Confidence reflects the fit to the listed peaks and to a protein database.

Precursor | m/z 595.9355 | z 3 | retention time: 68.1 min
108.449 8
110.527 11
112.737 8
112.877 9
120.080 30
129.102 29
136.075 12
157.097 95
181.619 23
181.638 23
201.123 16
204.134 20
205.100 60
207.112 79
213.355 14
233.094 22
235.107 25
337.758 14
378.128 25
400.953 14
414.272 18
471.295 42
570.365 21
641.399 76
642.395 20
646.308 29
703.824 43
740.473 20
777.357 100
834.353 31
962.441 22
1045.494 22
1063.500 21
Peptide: TMFDDLTKDDQDSVR [0.90]
Mods: none
Chemical formula: C73H116N20O30S
Precursor mass error: -2.3 ppm
Explained intensity: 40%
Bond coverage: 6 of 14
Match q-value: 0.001
Protein match: Serine/threonine-protein phosphatase 2A 65 kDa regulatory subunit A alpha isoform (PP2AA1, Q38845)
Protein positions: 205-219
Taxon: Arabidopsis thaliana
Fragment annotation: 834.353 -> y7; 962.441 -> y8; 1063.500 -> y9; 646.308 -> y11²⁺; 703.824 -> y12²⁺; 777.357 -> y13²⁺; 233.094 -> b2; 1045.494 -> y9-H2O; 205.100 -> a2; 378.128 -> FDD internal; 120.080 -> immonium F

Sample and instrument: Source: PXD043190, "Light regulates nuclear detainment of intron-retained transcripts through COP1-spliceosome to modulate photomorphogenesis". The sample was taken from Arabidopsis thaliana. The study asks how light and the E3 ligase COP1 control intron retention and nuclear detainment of intron-retained transcripts through the spliceosome during Arabidopsis seedling photomorphogenesis. For this proteomics part, tagged dominant cop1-6 suppressor proteins (DCS1–DCS6) were immunoprecipitated from overexpression lines, and co-purified proteins were identified to define the DCS interactomes and their links to the spliceosome. The digest was prepared with trypsin. Precursors were fragmented using HCD; instrument: Orbitrap Fusion.